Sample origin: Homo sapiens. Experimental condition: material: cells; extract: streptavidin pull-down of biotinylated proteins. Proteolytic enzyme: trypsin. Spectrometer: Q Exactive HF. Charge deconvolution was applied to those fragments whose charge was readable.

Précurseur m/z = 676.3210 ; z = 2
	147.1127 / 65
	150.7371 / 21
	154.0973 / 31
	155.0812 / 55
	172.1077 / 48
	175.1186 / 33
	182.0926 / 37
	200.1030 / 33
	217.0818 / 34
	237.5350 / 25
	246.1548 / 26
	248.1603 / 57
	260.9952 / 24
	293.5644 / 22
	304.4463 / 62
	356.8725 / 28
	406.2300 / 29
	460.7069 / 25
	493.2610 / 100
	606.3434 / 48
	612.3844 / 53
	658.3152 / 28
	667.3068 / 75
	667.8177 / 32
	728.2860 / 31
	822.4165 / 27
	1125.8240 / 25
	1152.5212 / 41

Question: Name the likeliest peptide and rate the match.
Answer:
* QATDNSEISSATK | 99%

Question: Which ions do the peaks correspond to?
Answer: y1 147.1127, y2 248.1603, y4 406.2300, y5 493.2610, y6 606.3434, y8 822.4165, b2 200.1030, b2-H2O 182.0926, b7-H2O 728.2860, a2 172.1077, precursor-H2O²⁺ 667.3068, internal TD 217.0818

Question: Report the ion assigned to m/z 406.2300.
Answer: m/z 406.2300 is assigned as y4, that is, the last 4 residues (SATK), charge 1+.

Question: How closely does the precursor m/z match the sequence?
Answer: The m/z should be 676.3204 in theory, so the error is +0.8 ppm.

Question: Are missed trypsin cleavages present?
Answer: No, none.